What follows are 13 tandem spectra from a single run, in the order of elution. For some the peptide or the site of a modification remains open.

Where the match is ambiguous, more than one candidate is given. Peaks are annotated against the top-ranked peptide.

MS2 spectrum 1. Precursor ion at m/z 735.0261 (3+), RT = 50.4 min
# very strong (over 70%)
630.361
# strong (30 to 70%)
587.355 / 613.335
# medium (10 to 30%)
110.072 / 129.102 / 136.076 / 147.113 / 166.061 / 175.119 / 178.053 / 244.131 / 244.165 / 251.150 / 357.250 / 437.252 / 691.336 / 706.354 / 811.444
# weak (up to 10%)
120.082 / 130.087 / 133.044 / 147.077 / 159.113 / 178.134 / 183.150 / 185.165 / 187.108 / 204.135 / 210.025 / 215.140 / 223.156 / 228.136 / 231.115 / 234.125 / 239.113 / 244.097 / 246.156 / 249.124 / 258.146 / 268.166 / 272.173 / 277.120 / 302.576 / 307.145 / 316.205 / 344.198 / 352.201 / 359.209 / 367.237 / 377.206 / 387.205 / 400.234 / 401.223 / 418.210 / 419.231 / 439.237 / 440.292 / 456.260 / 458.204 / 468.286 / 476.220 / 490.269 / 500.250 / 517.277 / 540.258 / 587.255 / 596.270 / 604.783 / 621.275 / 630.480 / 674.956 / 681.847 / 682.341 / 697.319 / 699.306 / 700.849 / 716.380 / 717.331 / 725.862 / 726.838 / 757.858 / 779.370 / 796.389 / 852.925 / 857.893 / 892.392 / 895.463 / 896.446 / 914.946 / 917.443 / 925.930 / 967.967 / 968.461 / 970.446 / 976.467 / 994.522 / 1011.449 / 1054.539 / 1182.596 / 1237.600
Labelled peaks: y1 +K = 147.113, y3 +TE = 377.206, y4 +Y = 540.258, y6 +QQ = 796.389, y7 +V = 895.463, y8 +V = 994.522, y10 +DQ = 1237.600, y15^2 = 925.930, y16^2 +T = 976.467, b2 +LH = 251.150, b3 +T = 352.201, b10^2 = 604.783, y1-H2O = 129.102, y1-NH3 = 130.087, y2-H2O = 258.146, y6-NH3 = 779.370, b6-NH3 = 697.319, b10-NH3^2 = 596.270, a2 = 223.156, immonium H = 110.072, immonium F = 120.082, immonium Y = 136.076
Proposed sequence: LHTFNTHNDQVVQQYTEK at M+1 (prob. 99%)
Theoretical neutral mass: 2201.0501 Da
Matched intensity: 24%
Protein match: Inosine triphosphate pyrophosphatase (GEV33_013836, A0A8J6L7N5)

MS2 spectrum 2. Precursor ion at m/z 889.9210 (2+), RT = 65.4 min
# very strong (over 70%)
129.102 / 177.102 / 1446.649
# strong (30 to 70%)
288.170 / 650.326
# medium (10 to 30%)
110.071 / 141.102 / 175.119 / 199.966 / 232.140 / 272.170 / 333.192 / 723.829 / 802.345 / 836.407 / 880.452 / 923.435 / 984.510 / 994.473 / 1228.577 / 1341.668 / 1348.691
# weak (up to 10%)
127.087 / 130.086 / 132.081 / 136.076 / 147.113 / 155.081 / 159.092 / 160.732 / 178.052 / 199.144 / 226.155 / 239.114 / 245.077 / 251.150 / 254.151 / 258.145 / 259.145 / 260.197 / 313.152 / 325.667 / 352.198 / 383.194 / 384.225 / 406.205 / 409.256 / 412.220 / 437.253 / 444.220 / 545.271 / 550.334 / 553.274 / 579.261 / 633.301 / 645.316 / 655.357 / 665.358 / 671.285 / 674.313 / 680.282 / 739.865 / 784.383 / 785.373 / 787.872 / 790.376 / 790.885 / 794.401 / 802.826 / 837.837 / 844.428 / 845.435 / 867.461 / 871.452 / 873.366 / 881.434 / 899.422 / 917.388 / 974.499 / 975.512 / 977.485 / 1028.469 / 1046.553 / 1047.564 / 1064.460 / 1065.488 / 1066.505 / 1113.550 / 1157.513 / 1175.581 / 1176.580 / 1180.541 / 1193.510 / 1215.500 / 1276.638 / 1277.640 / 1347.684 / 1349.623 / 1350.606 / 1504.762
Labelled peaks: y1 +R = 175.119, y2 +G = 232.140, y4 +PD = 444.220, y5 +T = 545.271, y6 +E = 674.313, y8 +DQ = 917.388, y9 +F = 1064.460, y10 +E = 1193.510, y12 +GV = 1349.623, y13 +P = 1446.649, y13^2 = 723.829, y14^2 +K = 787.872, b2 +[Carbamidomethyl]-FK = 333.192, b8 = 977.485, b9^2 +Q = 553.274, b7-H2O = 844.428, b7-NH3 = 845.435, a1 = 177.102, internal-PGV = 254.151, internal-PGVE = 383.194
Proposed sequence: [Carbamidomethyl]-FKPGVEFDQETPDGR (prob. 80%) or another sequence or form (prob. 20%)

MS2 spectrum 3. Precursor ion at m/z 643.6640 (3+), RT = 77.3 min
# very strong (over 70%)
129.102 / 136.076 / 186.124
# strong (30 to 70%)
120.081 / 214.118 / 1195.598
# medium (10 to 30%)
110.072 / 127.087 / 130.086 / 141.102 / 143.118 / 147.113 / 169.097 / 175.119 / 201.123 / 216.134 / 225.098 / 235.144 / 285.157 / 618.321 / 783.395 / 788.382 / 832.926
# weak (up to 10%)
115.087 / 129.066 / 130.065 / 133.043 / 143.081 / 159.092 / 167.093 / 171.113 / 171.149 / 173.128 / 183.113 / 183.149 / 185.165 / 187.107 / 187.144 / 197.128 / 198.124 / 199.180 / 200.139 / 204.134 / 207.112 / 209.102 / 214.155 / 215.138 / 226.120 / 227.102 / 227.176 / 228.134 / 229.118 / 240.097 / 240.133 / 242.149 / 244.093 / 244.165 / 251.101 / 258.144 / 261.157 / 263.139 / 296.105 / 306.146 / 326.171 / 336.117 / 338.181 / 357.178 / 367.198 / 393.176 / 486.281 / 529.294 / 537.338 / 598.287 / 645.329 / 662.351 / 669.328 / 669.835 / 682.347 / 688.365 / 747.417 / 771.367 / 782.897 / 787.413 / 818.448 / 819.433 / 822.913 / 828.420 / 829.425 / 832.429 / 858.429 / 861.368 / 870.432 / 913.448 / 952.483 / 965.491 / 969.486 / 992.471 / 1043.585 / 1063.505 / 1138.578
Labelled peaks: y1 +K = 147.113, y5 = 771.367, y6 +V = 870.432, y7 +V = 969.486, y9 +PE = 1195.598, y10^2 +K = 662.351, y12^2 +YS = 787.413, y13^2 +A = 822.913, y14^2 +A = 858.429, b2 +NV = 214.118, b3 +A = 285.157, y1-H2O = 129.102, y1-NH3 = 130.086, y7-NH3 = 952.483, b4-H2O = 338.181, a2 = 186.124, internal-VAA = 242.149, internal-AAY = 306.146, internal-PEV = 326.171, internal-AAYS = 393.176, immonium F = 120.081, immonium Y = 136.076
Proposed sequence: NVAAYSKPEVVE[Carbamidomethyl]QFYK (prob. 55%) or another sequence or form (prob. 45%)

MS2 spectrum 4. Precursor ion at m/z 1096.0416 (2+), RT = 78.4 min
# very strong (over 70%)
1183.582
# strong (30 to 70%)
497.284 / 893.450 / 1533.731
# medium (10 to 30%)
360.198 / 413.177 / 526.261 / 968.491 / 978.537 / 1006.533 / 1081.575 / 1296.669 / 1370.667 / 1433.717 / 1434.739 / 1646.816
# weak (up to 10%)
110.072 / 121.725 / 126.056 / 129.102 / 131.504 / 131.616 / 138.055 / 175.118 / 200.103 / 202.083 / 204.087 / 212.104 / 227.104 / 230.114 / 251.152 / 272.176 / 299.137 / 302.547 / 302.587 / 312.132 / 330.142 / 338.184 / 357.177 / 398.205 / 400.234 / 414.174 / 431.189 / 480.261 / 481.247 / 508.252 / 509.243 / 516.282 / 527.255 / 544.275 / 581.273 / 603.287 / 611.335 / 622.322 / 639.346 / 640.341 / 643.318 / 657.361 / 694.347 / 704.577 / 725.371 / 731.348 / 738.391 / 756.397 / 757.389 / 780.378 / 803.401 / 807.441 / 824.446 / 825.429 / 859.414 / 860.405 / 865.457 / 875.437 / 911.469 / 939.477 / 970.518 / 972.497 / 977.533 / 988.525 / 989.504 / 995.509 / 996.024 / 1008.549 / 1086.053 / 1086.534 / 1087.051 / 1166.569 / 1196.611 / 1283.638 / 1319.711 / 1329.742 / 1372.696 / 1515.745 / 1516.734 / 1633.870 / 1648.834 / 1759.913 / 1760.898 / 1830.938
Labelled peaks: y1 +R = 175.118, y3 +PQ = 400.234, y4 +P = 497.284, y5 +N = 611.335, y6 +N = 725.371, y7 +V = 824.446, y8 +S = 911.469, y9 +G = 968.491, y10 +I = 1081.575, y11 +D = 1196.611, y12 +S = 1283.638, y13 +S = 1370.667, y14 +Y = 1533.731, y15 +I = 1646.816, y16 +L = 1759.913, b2 +NS = 202.083, b3 +Q = 330.142, b4 +T = 431.189, b5 +L = 544.275, b6 +I = 657.361, y4-NH3 = 480.261, y8-H2O = 893.450, y14-H2O = 1515.745, b3-H2O = 312.132, b4-H2O = 413.177, b5-H2O = 526.261, b5-NH3 = 527.255, b6-H2O = 639.346, b6-NH3 = 640.341, b7-NH3 = 803.401, a5 = 516.282, precursor-H2O^2 = 1086.534, precursor-NH3^2 = 1087.051, internal-NP = 212.104, internal-QT = 230.114
Proposed sequence: NSQTLIYSSDIGSVNNPPQR at M+1 (prob. 99%)
Theoretical neutral mass: 2189.0713 Da
Matched intensity: 45%
Protein match: 3-hydroxyisobutyrate dehydrogenase (GEV33_009687, A0A8J6HE63)

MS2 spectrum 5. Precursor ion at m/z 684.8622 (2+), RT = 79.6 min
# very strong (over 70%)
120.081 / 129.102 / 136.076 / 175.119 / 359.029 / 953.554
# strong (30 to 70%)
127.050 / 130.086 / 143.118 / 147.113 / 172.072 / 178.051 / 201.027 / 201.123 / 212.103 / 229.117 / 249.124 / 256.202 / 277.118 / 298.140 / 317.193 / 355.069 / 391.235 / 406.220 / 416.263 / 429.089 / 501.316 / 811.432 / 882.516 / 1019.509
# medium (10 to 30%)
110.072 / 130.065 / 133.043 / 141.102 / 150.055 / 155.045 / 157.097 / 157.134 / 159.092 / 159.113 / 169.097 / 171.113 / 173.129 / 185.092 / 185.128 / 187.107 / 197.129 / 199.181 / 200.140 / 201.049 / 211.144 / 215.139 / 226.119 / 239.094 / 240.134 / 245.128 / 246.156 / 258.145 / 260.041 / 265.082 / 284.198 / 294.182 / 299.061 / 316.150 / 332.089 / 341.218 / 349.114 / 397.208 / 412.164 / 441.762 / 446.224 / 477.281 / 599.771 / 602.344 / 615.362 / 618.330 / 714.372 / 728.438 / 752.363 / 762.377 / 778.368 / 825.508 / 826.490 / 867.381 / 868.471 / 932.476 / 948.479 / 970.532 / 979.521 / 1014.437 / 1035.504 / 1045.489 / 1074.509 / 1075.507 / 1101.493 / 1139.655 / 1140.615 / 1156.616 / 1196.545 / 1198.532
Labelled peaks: y1 +R = 175.119, y3 +QL = 416.263, y5 +QA = 615.362, y6 +I = 728.438, y8 +NQ = 970.532, y9 +W = 1156.616, b2 +PN = 212.103, immonium W = 159.092
Proposed sequence: PNWNQIQAQLR at M+1 (prob. 55%) or another sequence or form (prob. 45%)

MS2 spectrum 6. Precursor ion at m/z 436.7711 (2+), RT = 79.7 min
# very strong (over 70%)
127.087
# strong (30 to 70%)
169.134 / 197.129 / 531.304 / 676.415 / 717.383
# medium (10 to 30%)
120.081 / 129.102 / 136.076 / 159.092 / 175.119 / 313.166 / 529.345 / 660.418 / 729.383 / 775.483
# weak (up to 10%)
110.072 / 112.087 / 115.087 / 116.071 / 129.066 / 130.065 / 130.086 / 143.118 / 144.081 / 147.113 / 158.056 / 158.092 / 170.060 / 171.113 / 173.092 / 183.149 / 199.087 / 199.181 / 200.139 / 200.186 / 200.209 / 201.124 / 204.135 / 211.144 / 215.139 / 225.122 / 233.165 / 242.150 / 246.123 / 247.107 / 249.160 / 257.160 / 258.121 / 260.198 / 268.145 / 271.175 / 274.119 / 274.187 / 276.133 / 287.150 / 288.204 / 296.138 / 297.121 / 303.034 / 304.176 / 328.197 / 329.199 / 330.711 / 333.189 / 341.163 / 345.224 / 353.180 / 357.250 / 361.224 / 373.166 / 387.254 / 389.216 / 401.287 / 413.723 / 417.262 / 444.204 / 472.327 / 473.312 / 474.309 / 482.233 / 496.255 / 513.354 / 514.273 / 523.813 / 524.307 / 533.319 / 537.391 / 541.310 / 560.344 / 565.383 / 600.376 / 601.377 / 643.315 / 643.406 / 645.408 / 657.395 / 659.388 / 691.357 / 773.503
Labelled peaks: y1 +R = 175.119, y2 +L = 288.204, y3 +L = 401.287, y4 +A = 472.327, y5 +G = 529.345, y6 +F = 676.415, y7 +V = 775.483, b2 +PV = 197.129, y1-NH3 = 158.092, y2-NH3 = 271.175, y6-NH3 = 659.388, a2 = 169.134, internal-GAL = 242.150, internal-FGA = 276.133, internal-FGAL = 389.216, immonium R-NH3 = 112.087, immonium F = 120.081
Proposed sequence: PVFGALLR (prob. 99%)
Theoretical neutral mass: 871.5280 Da
Matched intensity: 36%
Protein match: Exuperantia SAM-like domain-containing protein (GEV33_010112, A0A8J6L705)

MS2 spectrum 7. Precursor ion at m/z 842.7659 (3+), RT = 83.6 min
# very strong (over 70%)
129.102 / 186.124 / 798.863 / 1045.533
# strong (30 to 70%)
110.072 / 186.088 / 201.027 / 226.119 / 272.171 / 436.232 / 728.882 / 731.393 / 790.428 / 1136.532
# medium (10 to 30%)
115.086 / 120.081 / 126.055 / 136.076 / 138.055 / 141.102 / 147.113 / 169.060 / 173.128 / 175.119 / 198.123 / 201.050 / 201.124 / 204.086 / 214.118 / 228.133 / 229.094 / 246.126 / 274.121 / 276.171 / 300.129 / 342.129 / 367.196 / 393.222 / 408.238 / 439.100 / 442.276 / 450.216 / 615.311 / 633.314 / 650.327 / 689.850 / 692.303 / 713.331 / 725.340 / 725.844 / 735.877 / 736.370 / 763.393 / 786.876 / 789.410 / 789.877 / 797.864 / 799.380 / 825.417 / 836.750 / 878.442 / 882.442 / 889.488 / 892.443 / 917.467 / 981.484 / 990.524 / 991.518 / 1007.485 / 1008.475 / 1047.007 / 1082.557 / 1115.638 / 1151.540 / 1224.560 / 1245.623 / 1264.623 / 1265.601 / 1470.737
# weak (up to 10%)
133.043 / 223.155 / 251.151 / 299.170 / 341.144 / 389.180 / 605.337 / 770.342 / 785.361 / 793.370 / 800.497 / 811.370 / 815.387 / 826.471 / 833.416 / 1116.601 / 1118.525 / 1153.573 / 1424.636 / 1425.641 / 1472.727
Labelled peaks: y1 +R = 175.119, y3 +AF = 393.222, y5 +QE = 650.327, y7 +EI = 892.443, y8 +D = 1007.485, y9 +E = 1136.532, y10 +K = 1264.623, y11 +C[Carbamidomethyl] = 1424.636, y17^2 = 1045.533, b2 +GQ = 186.088, b3 +L = 299.170, b4 +H = 436.232, y9-H2O = 1118.525, b2-NH3 = 169.060, a4 = 408.238, precursor-NH3^3 = 836.750, immonium H = 110.072, immonium F = 120.081, immonium C(cam) = 133.043, y11+i = 1425.641
Proposed sequence: GQLHPLKVDIC[Carbamidomethyl]KEDEIQEAFR at M+1 (prob. 98%)
Theoretical neutral mass: 2524.2744 Da
Matched intensity: 23%
Protein match: Uncharacterized protein (GEV33_007697, A0A8J6LAU3)

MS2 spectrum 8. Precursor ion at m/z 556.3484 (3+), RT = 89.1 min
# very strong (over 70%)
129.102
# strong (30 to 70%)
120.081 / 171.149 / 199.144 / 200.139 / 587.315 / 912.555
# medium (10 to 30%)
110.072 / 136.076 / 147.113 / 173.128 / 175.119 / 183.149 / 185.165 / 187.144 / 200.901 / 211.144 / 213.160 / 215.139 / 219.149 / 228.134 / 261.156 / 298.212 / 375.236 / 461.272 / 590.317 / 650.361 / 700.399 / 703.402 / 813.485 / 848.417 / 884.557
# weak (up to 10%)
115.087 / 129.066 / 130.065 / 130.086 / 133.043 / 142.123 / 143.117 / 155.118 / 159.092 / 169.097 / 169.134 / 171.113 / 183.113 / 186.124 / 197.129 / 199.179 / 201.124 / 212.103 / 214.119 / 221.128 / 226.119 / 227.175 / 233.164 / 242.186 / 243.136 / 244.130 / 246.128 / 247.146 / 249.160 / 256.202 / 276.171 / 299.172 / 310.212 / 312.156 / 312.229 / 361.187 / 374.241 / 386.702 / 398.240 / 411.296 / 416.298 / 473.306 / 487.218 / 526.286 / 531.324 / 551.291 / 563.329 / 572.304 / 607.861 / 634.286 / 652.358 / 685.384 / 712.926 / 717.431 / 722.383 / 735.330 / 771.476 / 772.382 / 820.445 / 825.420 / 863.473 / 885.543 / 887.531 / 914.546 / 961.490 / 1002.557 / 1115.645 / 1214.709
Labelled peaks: y1 +R = 175.119, y3 +KL = 416.298, y4 +D = 531.324, y6 +SV = 717.431, y8 +GL = 887.531, y9 +D = 1002.557, y10 +L = 1115.645, y11 +V = 1214.709, y11^2 = 607.861, y13^2 +PL = 712.926, b2 +IK = 242.186, y3-NH3^2 = 200.139, y6-NH3 = 700.399, y7-NH3 = 813.485
Proposed sequence: IKPLVLDGLSVDKLR at M+1 (prob. 99%)
Theoretical neutral mass: 1665.0189 Da
Matched intensity: 15%
Protein match: Histone H2A.V (GEV33_007391, A0A8J6HIE2)

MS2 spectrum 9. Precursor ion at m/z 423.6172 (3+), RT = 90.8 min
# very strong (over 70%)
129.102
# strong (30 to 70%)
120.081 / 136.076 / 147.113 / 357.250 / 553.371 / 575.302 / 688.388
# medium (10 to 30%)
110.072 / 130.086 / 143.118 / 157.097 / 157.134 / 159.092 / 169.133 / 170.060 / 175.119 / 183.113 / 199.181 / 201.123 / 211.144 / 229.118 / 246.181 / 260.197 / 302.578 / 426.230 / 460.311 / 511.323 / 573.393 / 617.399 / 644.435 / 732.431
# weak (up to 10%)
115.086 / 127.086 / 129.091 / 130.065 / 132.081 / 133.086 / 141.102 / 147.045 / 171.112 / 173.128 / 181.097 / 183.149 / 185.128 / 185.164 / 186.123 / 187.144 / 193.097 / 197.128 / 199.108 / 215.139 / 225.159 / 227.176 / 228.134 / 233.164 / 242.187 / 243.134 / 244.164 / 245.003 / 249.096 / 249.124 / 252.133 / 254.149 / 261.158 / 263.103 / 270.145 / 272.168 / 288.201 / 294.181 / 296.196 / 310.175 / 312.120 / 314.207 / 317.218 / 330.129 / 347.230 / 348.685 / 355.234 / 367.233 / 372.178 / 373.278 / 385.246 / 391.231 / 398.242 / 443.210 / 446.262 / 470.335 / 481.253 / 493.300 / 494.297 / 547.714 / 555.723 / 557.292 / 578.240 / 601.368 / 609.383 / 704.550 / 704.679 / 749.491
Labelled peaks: y1 +K = 147.113, y2 +I = 260.197, y3 +L = 373.278, y3^2 = 187.144, y4 +S = 460.311, y5 +L = 573.393, y6 +A = 644.435, b2 +IK = 242.187, b5 +PTA = 511.323, y1-H2O = 129.102, y1-NH3 = 130.086, y6-NH3^2 = 314.207, b2-NH3 = 225.159, b5-NH3 = 494.297
Proposed sequence: IKPTAIALSLIK at M+1 (prob. 99%)
Theoretical neutral mass: 1266.8275 Da
Matched intensity: 26%
Protein match: Glycerol-3-phosphate dehydrogenase [NAD(+)] (GEV33_012823, A0A8J6H8F0)

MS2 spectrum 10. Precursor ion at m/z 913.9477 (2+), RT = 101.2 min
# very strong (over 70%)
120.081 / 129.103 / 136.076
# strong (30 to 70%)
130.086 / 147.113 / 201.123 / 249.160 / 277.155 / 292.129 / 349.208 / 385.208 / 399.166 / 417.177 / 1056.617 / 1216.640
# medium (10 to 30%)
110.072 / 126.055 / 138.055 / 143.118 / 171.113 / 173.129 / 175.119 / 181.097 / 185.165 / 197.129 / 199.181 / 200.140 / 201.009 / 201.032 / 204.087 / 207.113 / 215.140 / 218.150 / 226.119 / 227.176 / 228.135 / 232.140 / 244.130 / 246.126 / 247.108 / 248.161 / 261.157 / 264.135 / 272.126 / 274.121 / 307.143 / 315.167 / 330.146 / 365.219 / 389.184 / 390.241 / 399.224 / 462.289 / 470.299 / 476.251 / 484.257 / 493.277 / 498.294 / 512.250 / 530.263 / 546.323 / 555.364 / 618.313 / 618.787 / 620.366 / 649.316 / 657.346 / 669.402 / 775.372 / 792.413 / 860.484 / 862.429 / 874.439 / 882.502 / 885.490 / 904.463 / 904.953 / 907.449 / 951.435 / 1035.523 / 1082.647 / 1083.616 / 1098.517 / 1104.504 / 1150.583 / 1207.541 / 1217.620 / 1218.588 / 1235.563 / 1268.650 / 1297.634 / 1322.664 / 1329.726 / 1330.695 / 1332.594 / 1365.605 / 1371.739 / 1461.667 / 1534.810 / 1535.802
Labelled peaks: y1 +K = 147.113, y2 +A = 218.150, y3 +F = 365.219, y4 +Q = 493.277, y8 = 951.435, y9 +F = 1098.517, y10 +H = 1235.563, b2 +IY = 277.155, b3 +L = 390.241, b7 = 874.439, b9 +DD = 1104.504, b11 +LD = 1332.594, y1-H2O = 129.103, y1-NH3 = 130.086, y2-H2O = 200.140, y2-NH3 = 201.123, y4-NH3 = 476.251, a2 = 249.160, immonium H = 110.072, immonium F = 120.081, immonium Y = 136.076
Proposed sequence: IYLAEHFDDLDQFAK at M+2 (prob. 99%)
Theoretical neutral mass: 1823.8730 Da
Matched intensity: 34%

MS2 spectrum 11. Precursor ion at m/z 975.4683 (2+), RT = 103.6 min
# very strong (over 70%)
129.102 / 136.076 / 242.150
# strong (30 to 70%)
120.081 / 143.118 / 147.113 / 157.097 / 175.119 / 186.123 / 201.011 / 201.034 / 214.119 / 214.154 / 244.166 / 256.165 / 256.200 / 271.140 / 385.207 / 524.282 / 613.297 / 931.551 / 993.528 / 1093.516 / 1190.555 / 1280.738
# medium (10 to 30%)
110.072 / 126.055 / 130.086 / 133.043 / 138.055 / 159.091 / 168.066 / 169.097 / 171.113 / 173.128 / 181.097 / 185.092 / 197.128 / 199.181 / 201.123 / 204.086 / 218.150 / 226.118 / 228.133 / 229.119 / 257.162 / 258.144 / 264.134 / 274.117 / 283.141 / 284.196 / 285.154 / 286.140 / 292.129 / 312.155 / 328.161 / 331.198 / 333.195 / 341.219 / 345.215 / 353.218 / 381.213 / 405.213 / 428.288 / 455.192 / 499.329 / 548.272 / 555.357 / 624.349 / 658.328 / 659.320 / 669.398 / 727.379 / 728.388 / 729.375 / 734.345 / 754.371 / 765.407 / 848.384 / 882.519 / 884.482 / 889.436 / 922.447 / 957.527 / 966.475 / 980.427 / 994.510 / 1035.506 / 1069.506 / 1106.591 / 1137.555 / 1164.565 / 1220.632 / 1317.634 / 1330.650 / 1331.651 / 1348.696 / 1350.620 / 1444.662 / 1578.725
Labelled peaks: y1 +K = 147.113, y6 = 734.345, y9 +STI = 1035.506, y10 +E = 1164.565, y12 +DA = 1350.620, y14 +DI = 1578.725, b2 +NV = 214.119, b3 +G = 271.140, y1-H2O = 129.102, y1-NH3 = 130.086, y2-H2O = 257.162, y2-NH3 = 258.144, a2 = 186.123, immonium C(cam) = 133.043
Proposed sequence: NVGVDIDAESTIC[Carbamidomethyl]DALQK at M+2 (prob. 85%) or another sequence or form (prob. 15%)
Theoretical neutral mass: 1946.9255 Da
Matched intensity: 18%
Protein match: T-complex protein 1 subunit theta (GEV33_013125, A0A8J6H7I4)

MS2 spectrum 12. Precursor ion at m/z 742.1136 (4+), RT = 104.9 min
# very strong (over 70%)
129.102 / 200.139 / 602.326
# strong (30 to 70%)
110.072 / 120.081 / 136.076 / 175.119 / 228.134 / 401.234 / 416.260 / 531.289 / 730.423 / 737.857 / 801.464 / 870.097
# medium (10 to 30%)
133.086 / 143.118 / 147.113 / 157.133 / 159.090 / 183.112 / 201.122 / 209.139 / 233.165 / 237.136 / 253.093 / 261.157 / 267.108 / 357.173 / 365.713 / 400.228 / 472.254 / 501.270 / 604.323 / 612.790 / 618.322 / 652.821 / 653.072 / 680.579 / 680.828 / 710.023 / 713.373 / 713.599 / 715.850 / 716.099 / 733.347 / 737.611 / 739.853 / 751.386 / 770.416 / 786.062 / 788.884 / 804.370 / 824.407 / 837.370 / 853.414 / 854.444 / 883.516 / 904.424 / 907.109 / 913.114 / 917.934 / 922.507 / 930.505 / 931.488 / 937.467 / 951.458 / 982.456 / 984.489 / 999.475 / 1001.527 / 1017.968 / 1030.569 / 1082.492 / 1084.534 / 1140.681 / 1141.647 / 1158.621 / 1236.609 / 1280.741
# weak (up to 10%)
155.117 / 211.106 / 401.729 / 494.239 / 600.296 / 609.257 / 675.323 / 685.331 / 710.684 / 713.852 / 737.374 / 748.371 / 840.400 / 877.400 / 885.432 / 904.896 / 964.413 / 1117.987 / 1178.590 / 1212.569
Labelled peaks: y1 +R = 175.119, y3 +IQ = 416.260, y4 +D = 531.289, y5 +A = 602.326, y6 +K = 730.423, y6^2 = 365.713, y7 +A = 801.464, y7^2 = 401.234, y8 +E = 930.505, y9 +A = 1001.527, y9^2 = 501.270, y18^3 = 710.023, y19^3 +D = 748.371, y20^2 +L = 1178.590, y20^3 = 786.062, y21^3 +D = 824.407, y22^3 +H = 870.097, y22^4 = 652.821, y23^3 +E = 913.114, b2 +NL = 228.134, b3 +E = 357.173, b4 +H = 494.239, b5 +D = 609.257, b7 +LD = 837.370, b11^2 = 675.323, b13^2 +QV = 788.884, b14^2 +E = 853.414, b15^2 +E = 917.934, b16^2 +E = 982.456, b17^2 +A = 1017.968, b18^2 +E = 1082.492, b2-NH3 = 211.106, a2 = 200.139, precursor-H2O^4 = 737.374, precursor-NH3^4 = 737.611, internal-HD = 253.093, internal-EH = 267.108, immonium H = 110.072, y22^4+i = 653.072, precursor-NH3^4+i = 737.857
Proposed sequence: NLEHDLDNIREQVEEEAEAKADIQR at M+1 (prob. 99%)
Theoretical neutral mass: 2963.4221 Da
Matched intensity: 51%
Protein match: Myosin heavy chain, muscle (GEV33_005107, A0A8J6HQ90)

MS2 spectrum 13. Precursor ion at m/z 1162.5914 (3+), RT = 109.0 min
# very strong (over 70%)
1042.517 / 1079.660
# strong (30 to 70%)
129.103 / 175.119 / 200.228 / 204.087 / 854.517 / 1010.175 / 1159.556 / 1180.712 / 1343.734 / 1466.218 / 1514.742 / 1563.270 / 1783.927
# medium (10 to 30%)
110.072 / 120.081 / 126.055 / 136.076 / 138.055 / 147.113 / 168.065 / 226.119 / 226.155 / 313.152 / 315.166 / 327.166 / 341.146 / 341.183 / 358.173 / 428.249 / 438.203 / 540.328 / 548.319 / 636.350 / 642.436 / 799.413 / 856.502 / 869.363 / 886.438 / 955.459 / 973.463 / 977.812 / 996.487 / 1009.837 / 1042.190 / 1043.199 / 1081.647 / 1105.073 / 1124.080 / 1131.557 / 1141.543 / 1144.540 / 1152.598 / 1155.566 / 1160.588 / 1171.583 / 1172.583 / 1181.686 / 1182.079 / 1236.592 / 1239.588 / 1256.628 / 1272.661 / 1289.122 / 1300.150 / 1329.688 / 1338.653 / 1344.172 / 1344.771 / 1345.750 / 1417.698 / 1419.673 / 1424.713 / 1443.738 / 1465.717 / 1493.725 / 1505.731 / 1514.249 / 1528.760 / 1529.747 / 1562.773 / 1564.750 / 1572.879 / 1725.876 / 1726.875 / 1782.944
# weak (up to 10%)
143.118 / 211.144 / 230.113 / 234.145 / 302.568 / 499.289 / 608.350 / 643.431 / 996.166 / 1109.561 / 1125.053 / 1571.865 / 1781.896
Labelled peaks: y1 +R = 175.119, y5 = 642.436, y7 +PD = 854.517, y9 +PK = 1079.660, y9^2 = 540.328, y10 +T = 1180.712, y13 +DIY = 1571.865, y23^2 = 1424.713, y25^2 +AH = 1528.760, b3 +SVQ = 315.166, b4 +L = 428.249, b5 +A = 499.289, b6 +H = 636.350, b7 +Y = 799.413, b8 +S = 886.438, b9 +S = 973.463, b10 +W = 1159.556, b11 +P = 1256.628, b12 +Y = 1419.673, b9-H2O = 955.459, b10-H2O = 1141.543, b11-NH3 = 1239.588, a6 = 608.350, a10 = 1131.557, internal-KPD = 341.183, immonium H = 110.072, immonium Y = 136.076, y13+i = 1572.879
Proposed sequence: SVQLAHYSSWPYTTQYDIYTPKPDIQIIR at M+2 (prob. 98%)
Theoretical neutral mass: 3482.7511 Da
Matched intensity: 28%
Protein match: Vitellogenin (GEV33_007113, A0A8J6HJW5)

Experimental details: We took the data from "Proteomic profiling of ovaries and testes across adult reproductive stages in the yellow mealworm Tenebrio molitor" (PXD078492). Derived from Tenebrio molitor. Recorded for this sample: material: ovary; time: 1 days post-eclosion. Peptides were generated by digestion with trypsin. Measured on Q Exactive HF (HCD).